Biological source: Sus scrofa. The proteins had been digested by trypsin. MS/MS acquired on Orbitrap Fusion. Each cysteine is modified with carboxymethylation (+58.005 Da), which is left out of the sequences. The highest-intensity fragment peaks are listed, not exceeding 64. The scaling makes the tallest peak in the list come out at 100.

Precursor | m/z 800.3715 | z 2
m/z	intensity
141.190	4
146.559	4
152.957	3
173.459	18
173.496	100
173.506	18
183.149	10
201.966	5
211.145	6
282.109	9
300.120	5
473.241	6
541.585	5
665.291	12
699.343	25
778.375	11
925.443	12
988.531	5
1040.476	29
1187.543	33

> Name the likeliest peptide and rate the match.
DSPLFDFIESCLR
Estimated probability: 0.99

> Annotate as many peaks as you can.
665.291: y5+
778.375: y6+
925.443: y7+
1040.476: y8+
1187.543: y9+
699.343: y11++
300.120: b3+
282.109: b3-H2O+
183.149: internal PL-CO
211.145: internal PL
473.241: internal PLFD

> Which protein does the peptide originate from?
Coatomer subunit gamma (A0A8D0RMQ5), residues 304 to 316 (not unique: other genes encoding it, 9).

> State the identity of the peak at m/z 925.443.
m/z 925.443 corresponds to y7+, i.e. the last 7 residues (FIESCLR), charge 1+.

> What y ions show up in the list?
y5, y6, y7, y8, y9 and y11.

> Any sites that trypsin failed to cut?
Missed sites: 0.